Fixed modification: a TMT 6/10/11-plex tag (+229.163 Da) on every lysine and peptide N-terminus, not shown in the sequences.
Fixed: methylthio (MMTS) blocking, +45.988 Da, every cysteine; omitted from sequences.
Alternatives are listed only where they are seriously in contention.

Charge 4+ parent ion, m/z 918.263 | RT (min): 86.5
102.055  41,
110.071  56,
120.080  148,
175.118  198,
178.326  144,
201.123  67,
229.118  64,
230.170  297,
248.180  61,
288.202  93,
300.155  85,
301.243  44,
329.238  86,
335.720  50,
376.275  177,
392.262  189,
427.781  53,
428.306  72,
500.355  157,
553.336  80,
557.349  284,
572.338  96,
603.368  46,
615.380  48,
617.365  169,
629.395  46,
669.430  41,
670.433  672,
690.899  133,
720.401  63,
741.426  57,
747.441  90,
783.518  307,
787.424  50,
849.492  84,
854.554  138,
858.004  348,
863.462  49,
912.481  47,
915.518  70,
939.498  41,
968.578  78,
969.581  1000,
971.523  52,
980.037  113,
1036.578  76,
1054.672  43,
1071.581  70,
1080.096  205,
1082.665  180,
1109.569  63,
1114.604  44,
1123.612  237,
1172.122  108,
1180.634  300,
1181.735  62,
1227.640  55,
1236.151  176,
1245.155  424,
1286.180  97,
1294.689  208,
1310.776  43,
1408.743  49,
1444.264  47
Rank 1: VVELLADIVQ(deam)NSSLEDSQIEKERDVILR (95%)
Chemical formula: C154[13C]8H275N39[15N]2O54 | Calculated monoisotopic mass: 3669.0242 Da | Intensity explained: 80% | Source protein: Cytochrome b-c1 complex subunit 1, mitochondrial (Uqcrc1, Q9CZ13) | Protein positions: 143-170
Peak identities:
| m/z | ion |
|---|---|
| 969.581 | b7 |
| 670.433 | b4 |
| 1245.155 | y19++ |
| 858.004 | y12++ |
| 783.518 | b5 |
| 1180.634 | y18++ |
| 230.170 | tag ion |
| 557.349 | b3 |
| 1123.612 | y17++ |
| 1294.689 | y20++ |
| 1080.096 | y16++ |
| 175.118 | y1 |
| 1082.665 | b8 |
| 1236.151 | y19-H2O++ |
| 500.355 | y4 |
| 854.554 | b6 |
| 980.037 | y14++ |
| 1172.122 | y18-NH3++ |
| 1286.180 | y20-NH3++ |
| 572.338 | y12+++ |
| 288.202 | y2 |
| 329.238 | b1 |
| 300.155 | LAD internal |
| 849.492 | y12-NH3++ |
| 1036.578 | y15++ |
| 428.306 | b2 |
| 915.518 | y13++ |
| 1071.581 | y16-NH3++ |
| 201.123 | SL internal |
| 229.118 | VE internal |
| 720.401 | y16+++ |
| 1181.735 | b9 |
| 971.523 | y14-NH3++ |
| 787.424 | y18+++ |
| 1408.743 | y22++ |
| 863.462 | y20+++ |
| 615.380 | y5 |
| 1444.264 | y23++ |
| 629.395 | y8++ |
| 301.243 | a1 |
| 1114.604 | y27+++ |
| 1310.776 | b10 |
| 1054.672 | a8 |
| 102.055 | imm E |
| 939.498 | y22+++ |

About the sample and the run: Organism of origin: Mus musculus. Sample details: strain: C57BL/6J; material: quadriceps muscle; extract: TiO2 phosphopeptide enrichment (acetyl-lysine flow-through); sex: female; mixed groups: young, aged, aged + Corylin, pooled reference. Proteins were cut into peptides with trypsin. Tandem mass spectra were obtained on Orbitrap Fusion Lumos.